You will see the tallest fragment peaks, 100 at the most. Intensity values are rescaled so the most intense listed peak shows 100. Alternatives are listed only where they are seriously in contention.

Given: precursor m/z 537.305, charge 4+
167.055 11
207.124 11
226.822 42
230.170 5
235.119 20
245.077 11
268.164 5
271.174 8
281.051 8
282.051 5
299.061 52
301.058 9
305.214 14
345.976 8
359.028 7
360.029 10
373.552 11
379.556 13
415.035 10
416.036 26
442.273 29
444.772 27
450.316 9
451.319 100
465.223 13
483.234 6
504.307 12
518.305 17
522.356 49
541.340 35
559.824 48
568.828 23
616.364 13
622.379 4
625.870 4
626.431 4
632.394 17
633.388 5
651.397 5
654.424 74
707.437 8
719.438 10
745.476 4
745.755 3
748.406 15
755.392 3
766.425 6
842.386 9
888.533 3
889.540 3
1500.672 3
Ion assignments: 451.32 (y1 +K[+304.2071]); 522.36 (y2 +A); 651.40 (y3 +E); 766.43 (y4 +D); 442.27 (b1 +[+304.2071]-H); 541.34 (b2 +V); 271.17 (b2²⁺); 654.42 (b3 +I); 888.53 (b5 +PH); 444.77 (b5²⁺); 518.31 (b6²⁺ +F); 568.83 (b7²⁺ +T); 379.56 (b7³⁺); 748.41 (b10²⁺ +IMD); 633.39 (y3-H2O); 559.82 (b7-H2O²⁺); 616.36 (b8-H2O²⁺); 626.43 (a3); 207.12 (internal PH-CO); 235.12 (internal PH); 245.08 (internal DE); 483.23 (internal PHFT); 305.21 (whole tag); 889.54 (b5 iso1)
Proposed sequence: [+304.2071]-HVIPHFTIMDEAK[+304.2071] - 99%
PTMs: a TMTpro tag on the N-terminus and a TMTpro tag on K13
Chemical formula: C86[13C]14H158N20[15N]4O25S
Theoretical neutral mass: 2145.1902 Da
Precursor neutral mass: 2145.191 Da

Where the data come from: The sample analysed here came from Bdellovibrio bacteriovorus HD100. Proteolytic enzyme: trypsin. Spectra from Orbitrap Fusion Lumos.